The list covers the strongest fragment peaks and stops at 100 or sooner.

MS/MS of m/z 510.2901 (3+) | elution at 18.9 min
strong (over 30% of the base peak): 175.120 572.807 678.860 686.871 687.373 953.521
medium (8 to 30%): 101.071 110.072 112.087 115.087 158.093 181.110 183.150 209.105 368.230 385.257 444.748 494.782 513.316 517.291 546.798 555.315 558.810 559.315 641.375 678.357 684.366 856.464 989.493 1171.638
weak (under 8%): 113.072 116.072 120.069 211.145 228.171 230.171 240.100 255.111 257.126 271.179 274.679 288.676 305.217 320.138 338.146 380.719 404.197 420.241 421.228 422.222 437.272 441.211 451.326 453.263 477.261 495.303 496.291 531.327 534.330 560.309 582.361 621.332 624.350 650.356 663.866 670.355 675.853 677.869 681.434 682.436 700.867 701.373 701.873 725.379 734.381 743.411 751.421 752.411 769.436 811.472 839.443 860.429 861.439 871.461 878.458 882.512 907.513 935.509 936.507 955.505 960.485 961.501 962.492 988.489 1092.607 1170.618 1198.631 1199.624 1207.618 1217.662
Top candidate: (+304.21)-DRPSQQQPLR
Match probability: 0.99
Molecular formula: C58[13C]7H110N20[15N]2O20
Theoretical neutral mass: 1527.8442 Da
Mass error: +2.8 ppm
Observed mass: 1527.848 Da
Order not fixed by the main ion series: none
Peak annotations:
  101.071 immonium Q
  112.087 immonium R-17
  158.093 y1-17
  175.120 y1
  183.150 internal PL-28
  211.145 internal PL
  257.126 internal QQ
  271.179 y2-17
  288.676 b2^2
  305.217 intact tag
  368.230 y3-17
  380.719 b4^2
  385.257 y3
  420.241 b1
  441.211 internal PSQQ
  444.748 b5^2
  477.261 y8^2
  495.303 y4-18
  496.291 y4-17
  513.316 y4
  546.798 y9-17^2
  555.315 y9^2
  559.315 b2-17
  572.807 b7^2
  621.332 b8^2
  624.350 y5-17
  641.375 y5
  677.869 b9^2
  752.411 y6-17
  769.436 y6
  839.443 y7-17
  856.464 y7
  871.461 b5-17
  935.509 y8-18
  953.521 y8

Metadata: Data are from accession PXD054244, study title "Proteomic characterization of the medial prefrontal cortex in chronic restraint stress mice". The sample was prepared from Mus musculus. The sample: material: medial prefrontal cortex. Protease for the digest: trypsin. The experiment used Orbitrap Fusion Lumos as its mass spectrometer.